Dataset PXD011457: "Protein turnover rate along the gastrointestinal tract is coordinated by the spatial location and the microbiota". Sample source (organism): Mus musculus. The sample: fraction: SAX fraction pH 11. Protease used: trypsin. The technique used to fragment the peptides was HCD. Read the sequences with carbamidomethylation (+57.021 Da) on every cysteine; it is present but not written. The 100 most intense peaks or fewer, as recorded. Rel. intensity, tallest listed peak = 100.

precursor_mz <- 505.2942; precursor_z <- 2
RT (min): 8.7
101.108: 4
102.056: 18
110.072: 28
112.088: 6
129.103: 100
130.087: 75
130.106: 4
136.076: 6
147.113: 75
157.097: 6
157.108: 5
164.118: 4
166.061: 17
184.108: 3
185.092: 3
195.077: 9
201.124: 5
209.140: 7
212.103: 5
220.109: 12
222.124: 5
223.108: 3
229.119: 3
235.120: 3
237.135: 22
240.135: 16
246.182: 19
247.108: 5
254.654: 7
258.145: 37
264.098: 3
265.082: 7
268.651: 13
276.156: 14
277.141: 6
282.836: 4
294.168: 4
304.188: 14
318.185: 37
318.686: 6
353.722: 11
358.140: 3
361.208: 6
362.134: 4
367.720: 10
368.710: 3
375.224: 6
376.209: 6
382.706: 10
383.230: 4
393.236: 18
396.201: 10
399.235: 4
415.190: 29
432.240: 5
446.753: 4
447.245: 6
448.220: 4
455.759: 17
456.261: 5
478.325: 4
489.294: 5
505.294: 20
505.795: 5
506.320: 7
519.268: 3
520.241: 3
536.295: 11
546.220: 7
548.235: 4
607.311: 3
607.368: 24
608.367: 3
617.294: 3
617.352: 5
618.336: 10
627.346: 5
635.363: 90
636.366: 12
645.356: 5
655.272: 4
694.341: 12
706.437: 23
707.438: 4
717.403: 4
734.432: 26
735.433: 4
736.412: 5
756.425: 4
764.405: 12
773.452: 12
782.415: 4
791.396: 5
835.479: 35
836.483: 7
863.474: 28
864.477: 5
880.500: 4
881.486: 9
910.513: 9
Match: VHRLEVEK
Assignment confidence: secure, 99%
Other contenders: none found
PTMs: none; Molecular formula: C44H76N14O13; Monoisotopic mass: 1008.5716 Da; Intensity explained: 71%; Bonds covered: 6 of 7; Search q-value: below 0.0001; Organism: Mus musculus; Measured neutral mass: 1008.574 Da; Order not shown by the fragments: L4-E5
Marked peaks:
- immonium K, 101.108
- immonium E, 102.056
- immonium H, 110.072
- immonium R-17, 112.088
- y1-18, 129.103
- y1-17, 130.087
- y1-18 13C, 130.106
- y1, 147.113
- int(EV-28), 201.124
- a2, 209.140
- int(EV), 229.119
- b2, 237.135
- y2-18, 258.145
- y2, 276.156
- int(HR), 294.168
- b5(2+), 318.185
- b5(2+) 13C, 318.686
- b6(2+), 367.720
- y3, 375.224
- b3-17, 376.209
- b3, 393.236
- int(RLE), 399.235
- b7(2+), 432.240
- y7-18(2+), 446.753
- y7-17(2+), 447.245
- y7(2+), 455.759
- y7(2+) 13C, 456.261
- b4-17, 489.294
- prec(2+), 505.294
- prec(2+) 13C, 505.795
- int(HRLE), 536.295
- a5, 607.368
- a5 13C, 608.367
- y5, 617.352
- b5-17, 618.336
- b5, 635.363
- b5 13C, 636.366
- a6, 706.437
- a6 13C, 707.438
- b6-17, 717.403
- b6, 734.432
- b6 13C, 735.433
- y6-17, 756.425
- y6, 773.452
- a7, 835.479
- a7 13C, 836.483
- b7, 863.474
- b7 13C, 864.477
- y7, 910.513